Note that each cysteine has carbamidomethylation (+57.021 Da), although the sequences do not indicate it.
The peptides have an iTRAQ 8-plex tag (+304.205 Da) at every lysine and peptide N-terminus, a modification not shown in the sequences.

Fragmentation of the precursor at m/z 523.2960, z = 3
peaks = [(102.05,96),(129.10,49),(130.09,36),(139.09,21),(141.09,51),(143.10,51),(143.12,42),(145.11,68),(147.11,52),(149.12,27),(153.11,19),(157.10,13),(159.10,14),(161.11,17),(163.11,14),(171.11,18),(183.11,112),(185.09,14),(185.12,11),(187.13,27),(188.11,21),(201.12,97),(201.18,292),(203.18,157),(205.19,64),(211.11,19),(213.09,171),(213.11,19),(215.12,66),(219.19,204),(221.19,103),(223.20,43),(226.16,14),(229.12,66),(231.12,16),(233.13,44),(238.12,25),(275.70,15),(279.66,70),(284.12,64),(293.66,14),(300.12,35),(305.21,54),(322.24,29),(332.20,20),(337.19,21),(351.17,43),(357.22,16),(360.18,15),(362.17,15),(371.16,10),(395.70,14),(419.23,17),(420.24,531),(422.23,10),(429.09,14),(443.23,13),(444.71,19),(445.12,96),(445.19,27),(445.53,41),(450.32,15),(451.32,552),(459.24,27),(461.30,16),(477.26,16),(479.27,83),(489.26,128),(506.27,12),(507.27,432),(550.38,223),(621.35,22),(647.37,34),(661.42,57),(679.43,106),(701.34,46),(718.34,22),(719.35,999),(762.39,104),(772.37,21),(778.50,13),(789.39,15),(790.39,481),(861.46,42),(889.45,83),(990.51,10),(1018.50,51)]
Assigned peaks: 102.05 E immonium, 143.12 int. AV-CO, 157.10 int. SP-CO, 171.11 int. AV, 185.09 int. SP, 201.12 int. VE-CO, 211.11 int. VE-H2O, 213.09 int. PD, 226.16 y1++, 229.12 int. VE, 275.70 y2++, 284.12 int. PDA, 300.12 int. SPD, 305.21 whole tag, 371.16 int. SPDA, 420.24 b1+, 451.32 y1+, 479.27 a2+, 489.26 b2-H2O+, 507.27 b2+, 550.38 y2+, 661.42 y3-H2O+, 679.43 y3+, 701.34 b4-H2O+, 719.35 b4+, 762.39 a5+, 772.37 b5-H2O+, 778.50 y4+, 790.39 b5+, 861.46 a6+, 889.45 b6+, 990.51 a7+, 1018.50 b7+
Proposed peptides:
* DSPDAVEVK (0.99)
Chemical formula: C54[13C]14H114N16[15N]2O23; Calculated mass: 1566.8715 Da; Precursor mass error: -3.4 ppm; Explained intensity: 67%; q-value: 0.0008; Protein match: General transcription factor II-I repeat domain-containing protein 1 (Gtf2ird1, A0A0G2K5X2)

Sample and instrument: Species sampled: Rattus rattus. Conditions of this sample: material: INS-1E insulinoma cells; strain: INS-1E. The digest was prepared with trypsin. How were the spectra acquired? On LTQ Orbitrap Velos, using HCD.